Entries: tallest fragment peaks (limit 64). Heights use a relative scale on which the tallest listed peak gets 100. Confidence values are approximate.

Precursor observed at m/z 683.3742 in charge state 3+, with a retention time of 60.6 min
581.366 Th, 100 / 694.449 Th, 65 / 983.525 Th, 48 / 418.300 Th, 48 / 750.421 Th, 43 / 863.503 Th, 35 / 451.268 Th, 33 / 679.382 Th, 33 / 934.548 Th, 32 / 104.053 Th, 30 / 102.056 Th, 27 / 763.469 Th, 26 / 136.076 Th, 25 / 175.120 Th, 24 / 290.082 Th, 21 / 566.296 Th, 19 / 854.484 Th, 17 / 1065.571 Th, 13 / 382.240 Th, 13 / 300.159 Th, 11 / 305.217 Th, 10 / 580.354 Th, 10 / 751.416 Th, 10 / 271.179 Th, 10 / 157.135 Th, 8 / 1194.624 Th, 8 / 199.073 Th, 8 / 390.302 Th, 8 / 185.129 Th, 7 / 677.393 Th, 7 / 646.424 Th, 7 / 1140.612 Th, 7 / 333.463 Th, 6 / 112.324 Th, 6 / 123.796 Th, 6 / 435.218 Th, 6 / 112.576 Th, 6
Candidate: [+304.2071]-LYIC[+57.0215]EMALALDYLR (confidence 0.90)
Chemical formula: C87[13C]7H151N19[15N]2O25S2
Theoretical neutral mass: 2047.0807 Da
Mass error: +9.8 ppm
Share of listed intensity explained: 85%
Backbone bonds with an ion: 12 of 13
Protein match: Serine/threonine-protein kinase 32C (Stk32c, Q8QZV4)
Position in protein: 196-209
Order not shown by the fragments: Y12-L13
Peak assignments: imm(E) 102.056 | imm(M) 104.053 | imm(Y) 136.076 | int. AL-CO 157.135 | y1 175.120 | int. AL 185.129 | y2-NH3 271.179 | int. C[+57.0215]E 290.082 | int. ALD 300.159 | cleaved tag 305.217 | a1 390.302 | b1 418.300 | y3 451.268 | y4 566.296 | b2 581.366 | y5 679.382 | b3 694.449 | y6 750.421 | b4 854.484 | y7 863.503 | y8 934.548 | b5 983.525 | y9 1065.571 | y10 1194.624

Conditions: The sample derives from Mus musculus. The sample: material: medial prefrontal cortex. Proteolytic enzyme: trypsin. Instrument = Orbitrap Fusion Lumos.